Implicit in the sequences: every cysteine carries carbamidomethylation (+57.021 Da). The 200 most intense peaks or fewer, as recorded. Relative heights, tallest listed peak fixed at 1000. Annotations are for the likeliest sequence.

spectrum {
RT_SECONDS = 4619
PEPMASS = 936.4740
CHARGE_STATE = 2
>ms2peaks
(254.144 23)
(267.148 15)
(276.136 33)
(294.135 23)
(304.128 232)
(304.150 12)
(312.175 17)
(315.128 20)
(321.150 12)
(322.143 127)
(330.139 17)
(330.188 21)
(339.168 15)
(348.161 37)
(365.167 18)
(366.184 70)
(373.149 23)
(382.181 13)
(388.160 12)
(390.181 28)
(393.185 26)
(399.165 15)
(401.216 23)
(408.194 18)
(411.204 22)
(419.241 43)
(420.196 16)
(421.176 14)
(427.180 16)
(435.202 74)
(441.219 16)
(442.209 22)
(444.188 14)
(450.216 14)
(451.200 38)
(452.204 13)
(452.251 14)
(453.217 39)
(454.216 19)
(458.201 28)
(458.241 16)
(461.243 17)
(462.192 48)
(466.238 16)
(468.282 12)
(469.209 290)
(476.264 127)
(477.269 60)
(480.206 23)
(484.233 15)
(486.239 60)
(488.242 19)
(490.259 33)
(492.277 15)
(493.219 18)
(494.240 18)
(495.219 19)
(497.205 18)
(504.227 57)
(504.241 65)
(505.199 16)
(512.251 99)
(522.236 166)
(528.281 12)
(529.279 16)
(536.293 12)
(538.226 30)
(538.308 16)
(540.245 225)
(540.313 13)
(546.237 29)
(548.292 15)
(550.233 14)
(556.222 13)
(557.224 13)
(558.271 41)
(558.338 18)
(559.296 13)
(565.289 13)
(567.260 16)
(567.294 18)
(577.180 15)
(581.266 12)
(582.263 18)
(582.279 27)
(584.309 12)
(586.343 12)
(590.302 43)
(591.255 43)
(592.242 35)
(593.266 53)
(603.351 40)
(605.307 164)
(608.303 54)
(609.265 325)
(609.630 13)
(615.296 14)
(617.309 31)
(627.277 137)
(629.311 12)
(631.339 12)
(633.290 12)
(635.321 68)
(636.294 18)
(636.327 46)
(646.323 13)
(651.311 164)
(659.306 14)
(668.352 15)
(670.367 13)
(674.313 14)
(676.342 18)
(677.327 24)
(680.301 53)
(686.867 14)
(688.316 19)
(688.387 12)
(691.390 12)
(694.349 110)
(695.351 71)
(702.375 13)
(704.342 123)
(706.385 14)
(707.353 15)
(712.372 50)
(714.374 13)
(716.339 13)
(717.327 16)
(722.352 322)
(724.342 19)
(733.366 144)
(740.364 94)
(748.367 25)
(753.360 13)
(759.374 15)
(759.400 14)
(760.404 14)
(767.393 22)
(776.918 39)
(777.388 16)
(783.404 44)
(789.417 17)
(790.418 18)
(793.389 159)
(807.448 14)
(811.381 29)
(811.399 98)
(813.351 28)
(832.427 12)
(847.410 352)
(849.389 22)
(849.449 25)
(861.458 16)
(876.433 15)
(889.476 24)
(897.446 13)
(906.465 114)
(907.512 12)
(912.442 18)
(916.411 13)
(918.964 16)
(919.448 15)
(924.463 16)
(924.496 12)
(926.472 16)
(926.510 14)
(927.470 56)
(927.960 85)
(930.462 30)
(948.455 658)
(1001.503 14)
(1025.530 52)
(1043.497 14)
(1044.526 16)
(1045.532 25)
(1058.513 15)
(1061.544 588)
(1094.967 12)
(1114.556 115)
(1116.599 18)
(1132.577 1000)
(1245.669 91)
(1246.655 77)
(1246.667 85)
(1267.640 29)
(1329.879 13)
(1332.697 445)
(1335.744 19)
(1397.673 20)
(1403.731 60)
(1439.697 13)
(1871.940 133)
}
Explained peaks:
419.24	y3
476.26	y4
605.31	y5
733.37	y6
847.41	y7
948.46	y8
1061.54	y9
1132.58	y10
1245.67	y11
1332.70	y12
1403.73	y13
702.38	y13²⁺
849.45	y15²⁺
322.14	b3
469.21	b4
540.25	b5
627.28	b6
740.36	b7
811.40	b8
1025.53	b10
1267.64	b12
716.34	y6-NH3
1044.53	y9-NH3
1114.56	y10-H2O
767.39	y14-NH3²⁺
304.13	b3-H2O
451.20	b4-H2O
522.24	b5-H2O
609.27	b6-H2O
722.35	b7-H2O
793.39	b8-H2O
906.47	b9-H2O
512.25	a5
783.40	a8
927.47	precursor-H2O²⁺
927.96	precursor-NH3²⁺
1871.94	precursor
315.13	internal QEG
366.18	internal FFA
453.22	internal SFFA
452.20	b4-H2O iso1
454.22	internal SFFA iso1
477.27	y4 iso1
1246.67	y11 iso1
ID: SSFFASIALTNQEGMLR (99%)
Modifications: none | Chemical formula: C82H130N22O26S

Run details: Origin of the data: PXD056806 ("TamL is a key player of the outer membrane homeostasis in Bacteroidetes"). Sample source (organism): Flavobacterium johnsoniae. Proteolysis was carried out with trypsin. Spectrometer: timsTOF Pro.